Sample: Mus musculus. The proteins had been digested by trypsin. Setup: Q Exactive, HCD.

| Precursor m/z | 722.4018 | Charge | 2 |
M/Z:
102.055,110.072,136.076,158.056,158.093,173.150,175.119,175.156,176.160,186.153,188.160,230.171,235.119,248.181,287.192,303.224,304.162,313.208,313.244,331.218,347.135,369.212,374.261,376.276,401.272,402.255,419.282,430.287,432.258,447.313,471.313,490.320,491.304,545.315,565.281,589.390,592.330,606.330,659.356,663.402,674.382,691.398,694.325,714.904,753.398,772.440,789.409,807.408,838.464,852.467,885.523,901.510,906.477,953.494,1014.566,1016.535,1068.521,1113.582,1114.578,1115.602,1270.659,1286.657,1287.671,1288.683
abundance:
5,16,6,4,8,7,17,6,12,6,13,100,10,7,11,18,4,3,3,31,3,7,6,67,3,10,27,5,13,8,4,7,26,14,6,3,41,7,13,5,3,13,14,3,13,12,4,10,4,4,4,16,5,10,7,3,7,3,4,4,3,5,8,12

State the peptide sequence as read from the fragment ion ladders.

The precursor at m/z 722.4018 with charge 2+ has a neutral mass of 1442.789 Da.

y fragments, read from the C-terminus, starting with one water and one proton (19.018):
y1 376.276: +357.258 = K(+229.16)
y2 491.304: +115.028 = D
y3 606.330: +115.026 = D
y4 753.398: +147.068 = F
y5 852.467: +99.069 = V
y7 1113.582: +261.115 = a gap that may be F + N (this step gives no order)
Step from the last y ion to MH+: 330.21 = T with the terminal +229.16

b ladder from the N-terminus, baseline proton = 1.007:
b1 331.218: +330.211 = T with the terminal +229.16
b2 402.255: +71.037 = A
b3 592.330: +190.075 = W(+3.99)
b4 691.398: +99.068 = V
b5 838.464: +147.066 = F
b6 953.494: +115.030 = D
b7 1068.521: +115.027 = D
From: last b ion; to: whole peptide (MH+ - H2O); difference: 357.26 = K(+229.16)

Calculated mass 1442.781 Da; matched peptide [TMT6plex]-TAW[Trp->Kynurenin]VFDDK[TMT6plex].

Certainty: very likely, 90%
Matched peaks:
m/z 376.276: y1
m/z 491.304: y2
m/z 606.330: y3
m/z 753.398: y4
m/z 852.467: y5
m/z 1113.582: y7
m/z 331.218: b1
m/z 402.255: b2
m/z 592.330: b3
m/z 691.398: b4
m/z 838.464: b5
m/z 953.494: b6
m/z 1068.521: b7
m/z 303.224: a1
m/z 374.261: a2
m/z 663.402: a4
m/z 230.171: intact tag
m/z 1114.578: y7 isotope